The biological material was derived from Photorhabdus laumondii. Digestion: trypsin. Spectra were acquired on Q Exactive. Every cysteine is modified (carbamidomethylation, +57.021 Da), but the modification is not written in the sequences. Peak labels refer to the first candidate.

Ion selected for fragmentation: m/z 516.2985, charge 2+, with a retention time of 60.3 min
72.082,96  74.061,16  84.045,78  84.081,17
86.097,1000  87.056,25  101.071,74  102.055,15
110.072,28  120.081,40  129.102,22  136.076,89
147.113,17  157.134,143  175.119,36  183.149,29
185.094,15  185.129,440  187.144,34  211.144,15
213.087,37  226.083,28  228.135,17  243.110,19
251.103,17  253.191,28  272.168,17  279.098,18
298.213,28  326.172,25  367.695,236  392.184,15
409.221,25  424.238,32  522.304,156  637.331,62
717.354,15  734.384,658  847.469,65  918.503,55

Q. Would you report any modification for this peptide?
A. None.

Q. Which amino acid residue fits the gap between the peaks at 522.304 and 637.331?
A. The spacing comes out at 115.027. That corresponds to aspartate (D), residue mass 115.027.

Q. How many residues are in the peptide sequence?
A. Residues: 9.

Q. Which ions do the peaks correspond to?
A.
175.119 → y1+ +R
409.221 → y3+ +FS
522.304 → y4+ +L
637.331 → y5+ +D
734.384 → y6+ +P
367.695 → y6++
847.469 → y7+ +I
424.238 → y7++
918.503 → y8+ +A
185.129 → b2+ +IA
298.213 → b3+ +I
717.354 → y6-NH3+
157.134 → a2+
183.149 → IP-CO internal
185.094 → PD-CO internal
211.144 → IP internal
213.087 → PD internal
326.172 → IPD internal
86.097 → immonium L/I
120.081 → immonium F

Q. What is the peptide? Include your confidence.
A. IAIPDLFSR [0.99]

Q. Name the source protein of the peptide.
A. NAD-dependent epimerase/dehydratase family protein (GPY51_17435, A0A6L9JML4), residues 66 to 74.